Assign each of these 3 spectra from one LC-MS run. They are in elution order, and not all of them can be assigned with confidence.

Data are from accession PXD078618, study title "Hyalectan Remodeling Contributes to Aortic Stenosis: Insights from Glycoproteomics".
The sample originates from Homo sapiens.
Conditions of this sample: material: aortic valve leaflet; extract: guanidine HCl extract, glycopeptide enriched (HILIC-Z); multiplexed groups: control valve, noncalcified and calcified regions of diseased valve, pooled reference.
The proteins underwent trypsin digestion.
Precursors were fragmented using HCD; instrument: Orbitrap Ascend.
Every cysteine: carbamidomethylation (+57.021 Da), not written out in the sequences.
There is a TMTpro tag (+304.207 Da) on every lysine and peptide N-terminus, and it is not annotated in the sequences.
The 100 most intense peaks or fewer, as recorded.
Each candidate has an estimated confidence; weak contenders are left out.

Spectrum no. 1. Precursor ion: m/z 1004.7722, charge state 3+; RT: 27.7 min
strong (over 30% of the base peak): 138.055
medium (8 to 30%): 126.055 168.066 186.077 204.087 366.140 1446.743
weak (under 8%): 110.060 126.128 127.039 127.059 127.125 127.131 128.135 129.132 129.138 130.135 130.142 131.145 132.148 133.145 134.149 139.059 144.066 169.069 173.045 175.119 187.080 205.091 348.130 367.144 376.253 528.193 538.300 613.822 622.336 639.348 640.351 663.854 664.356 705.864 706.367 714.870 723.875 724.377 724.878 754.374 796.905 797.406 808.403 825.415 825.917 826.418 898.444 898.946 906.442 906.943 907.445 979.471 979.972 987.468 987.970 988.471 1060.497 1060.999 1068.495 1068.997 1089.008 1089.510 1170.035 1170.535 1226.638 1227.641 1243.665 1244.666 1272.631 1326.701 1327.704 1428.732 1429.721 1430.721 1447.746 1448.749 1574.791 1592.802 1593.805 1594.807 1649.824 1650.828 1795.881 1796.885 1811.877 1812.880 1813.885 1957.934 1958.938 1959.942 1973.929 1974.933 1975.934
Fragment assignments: none made
Rank 1: not identified

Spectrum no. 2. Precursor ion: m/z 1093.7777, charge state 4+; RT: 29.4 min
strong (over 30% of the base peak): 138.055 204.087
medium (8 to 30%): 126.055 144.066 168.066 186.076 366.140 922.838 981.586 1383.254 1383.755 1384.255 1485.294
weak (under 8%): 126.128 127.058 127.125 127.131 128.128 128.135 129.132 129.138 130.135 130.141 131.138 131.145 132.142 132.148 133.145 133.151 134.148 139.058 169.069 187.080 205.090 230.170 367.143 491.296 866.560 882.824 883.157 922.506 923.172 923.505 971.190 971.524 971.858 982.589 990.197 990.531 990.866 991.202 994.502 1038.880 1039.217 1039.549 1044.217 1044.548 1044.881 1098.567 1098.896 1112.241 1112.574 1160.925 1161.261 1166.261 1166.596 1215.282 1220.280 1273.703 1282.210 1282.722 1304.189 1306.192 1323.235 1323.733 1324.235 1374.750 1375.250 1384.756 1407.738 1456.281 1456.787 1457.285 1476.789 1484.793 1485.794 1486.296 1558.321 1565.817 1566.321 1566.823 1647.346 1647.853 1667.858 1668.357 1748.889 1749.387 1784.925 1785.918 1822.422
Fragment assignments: none made
Rank 1: unidentified

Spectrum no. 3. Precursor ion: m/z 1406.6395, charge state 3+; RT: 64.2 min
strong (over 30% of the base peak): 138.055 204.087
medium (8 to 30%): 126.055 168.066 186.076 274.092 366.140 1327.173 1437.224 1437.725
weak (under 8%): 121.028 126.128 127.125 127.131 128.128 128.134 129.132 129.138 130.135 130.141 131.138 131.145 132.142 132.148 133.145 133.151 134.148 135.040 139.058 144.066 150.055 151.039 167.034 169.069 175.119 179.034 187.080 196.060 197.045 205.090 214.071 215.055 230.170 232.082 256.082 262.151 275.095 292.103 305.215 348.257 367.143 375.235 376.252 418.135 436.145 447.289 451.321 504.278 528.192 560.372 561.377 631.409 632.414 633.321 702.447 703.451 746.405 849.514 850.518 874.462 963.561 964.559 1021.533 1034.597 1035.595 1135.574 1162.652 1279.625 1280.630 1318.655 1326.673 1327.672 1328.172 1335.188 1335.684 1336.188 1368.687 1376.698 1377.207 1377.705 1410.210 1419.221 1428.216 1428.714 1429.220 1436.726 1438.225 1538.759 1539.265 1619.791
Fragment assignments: y1 +R (175.119); y2 +S (262.151); y3 +I (375.235); y4 +E (504.278); y5 +E (633.321); y6 +L (746.405); y7 +Q (874.462); y8 +F (1021.533); y11 +GSN (1279.625); b1 +A (376.252); b2 +A (447.289); b3 +L (560.372); b4 +A (631.409); b5 +A (702.447); b6 +F (849.514); b7 +N (963.561); b8 +A (1034.597); b9 +Q (1162.652); a1 (348.257); HexNAc fragment oxonium (138.055); HexNAc fragment oxonium (144.066); HexNAc-2H2O oxonium (168.066); HexNAc-H2O oxonium (186.076); HexNAc oxonium (204.087); NeuAc-H2O oxonium (274.092); NeuAc oxonium (292.103); HexHexNAc oxonium (366.140); Hex2HexNAc oxonium (528.192); Y0++ (1335.188); Y1++ (1436.726); tag ion (305.215); reporter ion (126.128); reporter ion (127.125); reporter ion (127.131); reporter ion (128.128); reporter ion (128.134); reporter ion (129.132); reporter ion (129.138); reporter ion (130.135); reporter ion (130.141); reporter ion (131.138); reporter ion (131.145); reporter ion (132.142); reporter ion (132.148); reporter ion (133.145); reporter ion (133.151); reporter ion (134.148); HexNAc fragment oxonium isotope (139.058); HexNAc-2H2O oxonium isotope (169.069); HexNAc-H2O oxonium isotope (187.080); HexNAc oxonium isotope (205.090); NeuAc-H2O oxonium isotope (275.095); HexHexNAc oxonium isotope (367.143); b3 isotope (561.377); b4 isotope (632.414); b5 isotope (703.451); b6 isotope (850.518); b7 isotope (964.559); b8 isotope (1035.595); y11 isotope (1280.630); Y1++ isotope (1437.224); Y1++ 2nd isotope (1437.725); Y1++ 3rd isotope (1438.225)
Rank 1: AALAAFNAQNN(HexNAc3Hex4NeuAc1)GSNFQLEEISR
Conf.: 0.90